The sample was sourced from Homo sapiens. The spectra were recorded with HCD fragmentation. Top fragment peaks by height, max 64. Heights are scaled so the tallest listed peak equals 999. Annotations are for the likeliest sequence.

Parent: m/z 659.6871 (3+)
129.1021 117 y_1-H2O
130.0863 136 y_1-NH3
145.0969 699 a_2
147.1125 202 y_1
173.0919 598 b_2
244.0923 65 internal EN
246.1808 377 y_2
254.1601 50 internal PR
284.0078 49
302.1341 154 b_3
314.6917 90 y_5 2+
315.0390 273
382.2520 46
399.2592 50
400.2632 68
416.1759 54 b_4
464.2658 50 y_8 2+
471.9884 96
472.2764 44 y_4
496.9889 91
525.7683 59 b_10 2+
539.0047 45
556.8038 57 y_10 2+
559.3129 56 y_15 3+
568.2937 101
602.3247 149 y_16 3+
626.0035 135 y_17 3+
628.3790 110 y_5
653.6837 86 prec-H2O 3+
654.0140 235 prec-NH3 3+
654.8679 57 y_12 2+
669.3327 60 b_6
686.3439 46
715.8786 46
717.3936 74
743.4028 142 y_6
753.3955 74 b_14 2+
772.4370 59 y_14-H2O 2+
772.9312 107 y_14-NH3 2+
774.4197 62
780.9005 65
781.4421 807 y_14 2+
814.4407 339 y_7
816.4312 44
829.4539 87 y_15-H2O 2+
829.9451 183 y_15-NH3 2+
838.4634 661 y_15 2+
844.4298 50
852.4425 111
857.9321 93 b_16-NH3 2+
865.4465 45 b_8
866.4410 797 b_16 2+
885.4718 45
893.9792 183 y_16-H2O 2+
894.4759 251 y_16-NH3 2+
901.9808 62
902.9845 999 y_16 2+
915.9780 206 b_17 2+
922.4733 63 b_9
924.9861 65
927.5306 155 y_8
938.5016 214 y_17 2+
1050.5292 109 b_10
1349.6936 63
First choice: TAENPRPVGQLADRPEVK
Chance of being right: 99%
Elemental formula: C84H141N27O28; Calculated mass: 1976.0439 Da; Explained intensity: 86%; Protein's organism: Homo sapiens; Stretches of unproven order: P5-R6, P7-V8, P15-E16